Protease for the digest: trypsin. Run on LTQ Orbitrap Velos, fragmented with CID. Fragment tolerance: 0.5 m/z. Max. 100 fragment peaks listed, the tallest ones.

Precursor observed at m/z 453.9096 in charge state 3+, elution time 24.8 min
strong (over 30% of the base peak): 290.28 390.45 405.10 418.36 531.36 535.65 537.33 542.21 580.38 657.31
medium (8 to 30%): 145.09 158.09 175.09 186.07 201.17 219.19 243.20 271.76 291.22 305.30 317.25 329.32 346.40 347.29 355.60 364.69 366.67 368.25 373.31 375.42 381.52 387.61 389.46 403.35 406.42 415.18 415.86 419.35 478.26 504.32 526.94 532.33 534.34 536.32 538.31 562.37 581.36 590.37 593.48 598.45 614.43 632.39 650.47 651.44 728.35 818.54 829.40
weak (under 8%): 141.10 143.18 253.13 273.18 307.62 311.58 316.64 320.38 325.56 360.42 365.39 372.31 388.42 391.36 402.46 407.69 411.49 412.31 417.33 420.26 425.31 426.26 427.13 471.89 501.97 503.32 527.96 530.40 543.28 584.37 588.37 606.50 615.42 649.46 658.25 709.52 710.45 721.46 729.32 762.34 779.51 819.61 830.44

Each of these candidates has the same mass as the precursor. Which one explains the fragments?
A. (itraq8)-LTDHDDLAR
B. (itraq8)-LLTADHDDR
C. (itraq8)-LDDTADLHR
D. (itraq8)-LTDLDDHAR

B: (itraq8)-LLTADHDDR.

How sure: almost certain, 99%
What each peak is: y1-NH3 = 158.09, y1 = 175.09, y4++ = 271.76, y2-NH3 = 273.18, y2 = 290.28, y5++ = 329.32, y6++ = 364.69, a1 = 390.45, y3 = 405.10, y7++ = 415.18, b1 = 418.36, b1 13C = 419.35, y8++ = 471.89, b6++ = 478.26, b7-H2O++ = 526.94, b2 = 531.36, b2 13C = 532.33, b7++ = 535.65, y4 = 542.21, y4 13C = 543.28, b8++ = 593.48, b3-H2O = 614.43, b3-H2O 13C = 615.42, b3 = 632.39, y5 = 657.31, y5 13C = 658.25, y6 = 728.35, y6 13C = 729.32, b5 = 818.54, b5 13C = 819.61, y7 = 829.40, y7 13C = 830.44